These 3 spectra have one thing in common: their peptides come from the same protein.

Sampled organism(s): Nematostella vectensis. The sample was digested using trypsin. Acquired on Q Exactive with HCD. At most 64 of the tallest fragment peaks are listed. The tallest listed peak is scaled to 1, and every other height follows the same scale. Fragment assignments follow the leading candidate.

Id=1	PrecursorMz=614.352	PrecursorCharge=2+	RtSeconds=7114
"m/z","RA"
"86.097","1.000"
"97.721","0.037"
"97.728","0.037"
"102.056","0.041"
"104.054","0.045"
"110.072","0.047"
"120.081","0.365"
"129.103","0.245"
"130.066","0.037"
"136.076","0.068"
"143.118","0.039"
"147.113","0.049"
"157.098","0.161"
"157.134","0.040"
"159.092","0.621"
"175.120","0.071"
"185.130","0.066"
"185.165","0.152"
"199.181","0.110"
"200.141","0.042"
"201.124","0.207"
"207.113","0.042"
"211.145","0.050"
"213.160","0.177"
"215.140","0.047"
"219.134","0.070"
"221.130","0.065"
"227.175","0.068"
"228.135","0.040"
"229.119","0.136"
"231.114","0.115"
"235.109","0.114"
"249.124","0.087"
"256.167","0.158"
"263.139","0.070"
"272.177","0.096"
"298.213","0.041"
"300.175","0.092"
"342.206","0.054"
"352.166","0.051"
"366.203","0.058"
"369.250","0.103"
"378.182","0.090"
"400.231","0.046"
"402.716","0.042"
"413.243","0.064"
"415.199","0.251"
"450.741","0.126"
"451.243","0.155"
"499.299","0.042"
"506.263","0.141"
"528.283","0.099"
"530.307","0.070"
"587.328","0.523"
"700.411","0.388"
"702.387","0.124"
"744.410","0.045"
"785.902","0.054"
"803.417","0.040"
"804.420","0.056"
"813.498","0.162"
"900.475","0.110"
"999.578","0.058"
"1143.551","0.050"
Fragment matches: 175.120 (y1 +R), 530.307 (y6), 587.328 (y7 +G), 700.411 (y8 +L), 813.498 (y9 +L), 999.578 (y10 +W), 229.119 (b2 +DI), 415.199 (b3 +W), 528.283 (b4 +L), 201.124 (a2), 129.103 (internal-GV-28), 157.098 (internal-GV), 199.181 (internal-LL-28), 227.175 (internal-LL), 228.135 (internal-LGG), 86.097 (immonium L/I), 159.092 (immonium W)
Peptide call: DIWLLGGAGVAR
Conf.: firm
Runners-up: none

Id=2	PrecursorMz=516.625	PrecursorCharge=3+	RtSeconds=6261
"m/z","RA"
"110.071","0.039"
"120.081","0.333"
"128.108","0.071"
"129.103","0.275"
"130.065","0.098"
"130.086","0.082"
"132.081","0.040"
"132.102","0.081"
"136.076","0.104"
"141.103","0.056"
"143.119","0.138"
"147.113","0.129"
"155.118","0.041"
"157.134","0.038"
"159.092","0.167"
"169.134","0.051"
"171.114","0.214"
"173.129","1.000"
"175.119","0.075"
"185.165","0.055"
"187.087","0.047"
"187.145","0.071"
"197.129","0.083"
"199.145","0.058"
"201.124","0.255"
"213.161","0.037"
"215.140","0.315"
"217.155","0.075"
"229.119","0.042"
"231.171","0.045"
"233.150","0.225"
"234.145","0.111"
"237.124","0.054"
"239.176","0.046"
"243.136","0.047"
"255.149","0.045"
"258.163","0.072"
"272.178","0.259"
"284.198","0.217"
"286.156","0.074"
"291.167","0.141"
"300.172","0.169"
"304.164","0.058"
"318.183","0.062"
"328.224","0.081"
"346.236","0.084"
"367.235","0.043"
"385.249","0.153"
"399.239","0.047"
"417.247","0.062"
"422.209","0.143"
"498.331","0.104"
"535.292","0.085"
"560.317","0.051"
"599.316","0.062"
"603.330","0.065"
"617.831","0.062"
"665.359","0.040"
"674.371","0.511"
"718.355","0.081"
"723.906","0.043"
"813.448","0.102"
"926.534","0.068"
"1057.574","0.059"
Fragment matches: 147.113 (y1 +K), 234.145 (y2 +S), 291.167 (y3 +G), 422.209 (y4 +M), 535.292 (y5 +I), 560.317 (y10^2), 617.831 (y11^2 +D), 674.371 (y12^2 +L), 723.906 (y13^2 +V), 201.124 (b2 +TV), 129.103 (y1-18), 130.086 (y1-17), 665.359 (y12-18^2), 173.129 (a2), 328.224 (internal-TII)
Peptide call: TVLDRVDTIIMGSK
Conf.: firm
Runners-up: none

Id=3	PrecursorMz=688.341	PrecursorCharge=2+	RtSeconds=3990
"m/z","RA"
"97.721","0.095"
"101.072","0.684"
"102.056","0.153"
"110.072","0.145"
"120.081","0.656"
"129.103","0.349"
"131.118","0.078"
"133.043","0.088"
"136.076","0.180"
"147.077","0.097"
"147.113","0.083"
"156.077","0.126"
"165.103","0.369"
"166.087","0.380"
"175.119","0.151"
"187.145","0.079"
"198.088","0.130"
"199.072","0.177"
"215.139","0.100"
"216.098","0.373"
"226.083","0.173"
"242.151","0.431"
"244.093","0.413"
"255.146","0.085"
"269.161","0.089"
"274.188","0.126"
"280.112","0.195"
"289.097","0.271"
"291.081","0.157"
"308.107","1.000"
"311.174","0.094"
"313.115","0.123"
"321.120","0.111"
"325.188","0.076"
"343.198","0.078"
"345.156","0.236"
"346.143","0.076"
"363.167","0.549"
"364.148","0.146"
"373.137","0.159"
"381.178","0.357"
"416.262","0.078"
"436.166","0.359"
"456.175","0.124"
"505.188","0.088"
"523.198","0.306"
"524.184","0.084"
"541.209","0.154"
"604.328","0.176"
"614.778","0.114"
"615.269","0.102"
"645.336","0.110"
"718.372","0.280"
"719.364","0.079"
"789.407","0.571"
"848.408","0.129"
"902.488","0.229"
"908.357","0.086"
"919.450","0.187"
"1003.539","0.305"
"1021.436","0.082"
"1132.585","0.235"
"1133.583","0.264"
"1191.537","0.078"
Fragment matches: 175.119 (y1 +R), 416.262 (y3 +IQ), 604.328 (y5 +GM), 718.372 (y6 +N), 789.407 (y7 +A), 902.488 (y8 +L), 1003.539 (y9 +T), 1132.585 (y10 +E), 244.093 (b2 +NE), 373.137 (b3 +E), 226.083 (b2-18), 456.175 (b4-18), 216.098 (a2), 101.072 (immonium Q), 102.056 (immonium E), 1133.583 (y10 13C)
Peptide call: NEETLANGMIQR
Conf.: firm
Runners-up: none

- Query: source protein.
  Bacterial bifunctional deaminase-reductase C-terminal domain-containing protein (NEMVEDRAFT_v1g202366, A7RUJ1).

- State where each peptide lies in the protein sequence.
  TVLDRVDTIIMGSK (43-56), DIWLLGGAGVAR (112-123), NEETLANGMIQR (160-171).

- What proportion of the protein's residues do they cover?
  Coverage by residue: 38 of 178 (21%).